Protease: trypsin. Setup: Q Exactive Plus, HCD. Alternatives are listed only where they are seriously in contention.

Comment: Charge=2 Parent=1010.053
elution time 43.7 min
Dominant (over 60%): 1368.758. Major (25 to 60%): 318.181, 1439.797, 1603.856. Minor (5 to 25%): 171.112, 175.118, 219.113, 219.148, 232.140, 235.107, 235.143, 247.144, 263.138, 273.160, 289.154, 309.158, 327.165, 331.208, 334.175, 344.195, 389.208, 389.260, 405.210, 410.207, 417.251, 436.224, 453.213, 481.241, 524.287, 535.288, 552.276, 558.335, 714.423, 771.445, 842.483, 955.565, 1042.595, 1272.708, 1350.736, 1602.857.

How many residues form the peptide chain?
20 amino acid residues.

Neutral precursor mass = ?
In daltons, 2018.091, from (m/z − 1.00728) × 2.

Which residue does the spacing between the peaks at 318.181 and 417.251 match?
The spacing of 99.070 matches valine (V), whose residue mass is 99.068.

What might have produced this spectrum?
VAFVYAPTQSLAGGVQVVGR, probability 99%

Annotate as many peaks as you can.
- y1, 175.118
- y2, 232.140
- y3, 331.208
- y5, 558.335
- y7, 714.423
- y8, 771.445
- y9, 842.483
- y10, 955.565
- y11, 1042.595
- y14, 1368.758
- y15, 1439.797
- y16, 1602.857
- b2, 171.112
- b3, 318.181
- b4, 417.251
- y14-H2O, 1350.736
- internal AF, 219.113
- internal FV-CO, 219.148
- internal YA, 235.107
- internal VY-CO, 235.143
- internal FV, 247.144
- internal VY, 263.138
- internal PTQ-H2O, 309.158
- internal PTQ, 327.165
- internal VYA, 334.175
- internal FVY, 410.207
- internal AFVY, 481.241
- y16 13C, 1603.856

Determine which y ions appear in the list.
y1, y2, y3, y5, y7, y8, y9, y10, y11, y14, y15 and y16.